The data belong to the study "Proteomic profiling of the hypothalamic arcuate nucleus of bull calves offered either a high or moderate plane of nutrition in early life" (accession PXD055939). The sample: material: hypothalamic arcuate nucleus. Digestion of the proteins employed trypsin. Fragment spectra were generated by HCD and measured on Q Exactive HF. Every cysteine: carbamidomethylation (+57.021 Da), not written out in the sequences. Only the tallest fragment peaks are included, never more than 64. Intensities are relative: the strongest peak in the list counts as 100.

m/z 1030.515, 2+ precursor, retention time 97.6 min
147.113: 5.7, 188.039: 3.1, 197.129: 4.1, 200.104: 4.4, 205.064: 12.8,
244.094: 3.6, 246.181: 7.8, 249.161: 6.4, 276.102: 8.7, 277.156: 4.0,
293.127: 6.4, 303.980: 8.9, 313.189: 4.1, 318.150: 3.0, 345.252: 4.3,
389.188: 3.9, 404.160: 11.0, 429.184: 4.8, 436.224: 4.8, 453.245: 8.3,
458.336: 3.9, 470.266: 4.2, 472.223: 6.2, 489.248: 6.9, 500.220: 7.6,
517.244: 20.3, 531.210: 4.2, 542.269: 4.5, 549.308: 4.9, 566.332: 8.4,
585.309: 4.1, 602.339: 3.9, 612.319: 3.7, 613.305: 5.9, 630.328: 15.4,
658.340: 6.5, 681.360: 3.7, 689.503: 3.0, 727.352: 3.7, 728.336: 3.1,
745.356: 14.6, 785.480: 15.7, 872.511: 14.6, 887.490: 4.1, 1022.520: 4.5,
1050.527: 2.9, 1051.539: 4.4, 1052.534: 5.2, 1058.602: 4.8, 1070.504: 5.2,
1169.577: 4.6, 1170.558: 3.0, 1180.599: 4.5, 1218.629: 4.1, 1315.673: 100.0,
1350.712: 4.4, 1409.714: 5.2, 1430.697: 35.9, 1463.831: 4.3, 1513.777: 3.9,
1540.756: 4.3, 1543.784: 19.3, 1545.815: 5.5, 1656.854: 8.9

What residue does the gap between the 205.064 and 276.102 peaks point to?
Between the peaks lies a gap of 71.038, matching alanine (A), for which the residue mass is 71.037.

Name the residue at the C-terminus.
Lysine, written K.

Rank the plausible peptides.
GM(+15.99)AQLLDPCWSPTELVVK
Posterior probability: 0.99

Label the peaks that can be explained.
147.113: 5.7 y(1), 188.039: 3.1 ?, 197.129: 4.1 ?, 200.104: 4.4 internal AQ, 205.064: 12.8 b(2),
244.094: 3.6 ?, 246.181: 7.8 y(2), 249.161: 6.4 ?, 276.102: 8.7 b(3), 277.156: 4.0 ?,
293.127: 6.4 ?, 303.980: 8.9 ?, 313.189: 4.1 internal AQL, 318.150: 3.0 ?, 345.252: 4.3 y(3),
389.188: 3.9 ?, 404.160: 11.0 b(4), 429.184: 4.8 ?, 436.224: 4.8 ?, 453.245: 8.3 b(5)-CH4SO,
458.336: 3.9 y(4), 470.266: 4.2 ?, 472.223: 6.2 internal WSPT, 489.248: 6.9 a(5), 500.220: 7.6 b(5)-NH3,
517.244: 20.3 b(5), 531.210: 4.2 ?, 542.269: 4.5 ?, 549.308: 4.9 ?, 566.332: 8.4 b(6)-CH4SO,
585.309: 4.1 ?, 602.339: 3.9 ?, 612.319: 3.7 b(6)-H2O, 613.305: 5.9 b(6)-NH3, 630.328: 15.4 b(6),
658.340: 6.5 y(11)²⁺, 681.360: 3.7 b(7)-CH4SO, 689.503: 3.0 ?, 727.352: 3.7 b(7)-H2O, 728.336: 3.1 b(7)-NH3,
745.356: 14.6 b(7), 785.480: 15.7 y(7), 872.511: 14.6 y(8), 887.490: 4.1 ?, 1022.520: 4.5 ?,
1050.527: 2.9 ?, 1051.539: 4.4 ?, 1052.534: 5.2 ?, 1058.602: 4.8 ?, 1070.504: 5.2 ?,
1169.577: 4.6 ?, 1170.558: 3.0 ?, 1180.599: 4.5 ?, 1218.629: 4.1 y(10), 1315.673: 100.0 y(11),
1350.712: 4.4 ?, 1409.714: 5.2 ?, 1430.697: 35.9 y(12), 1463.831: 4.3 ?, 1513.777: 3.9 ?,
1540.756: 4.3 ?, 1543.784: 19.3 y(13), 1545.815: 5.5 ?, 1656.854: 8.9 y(14)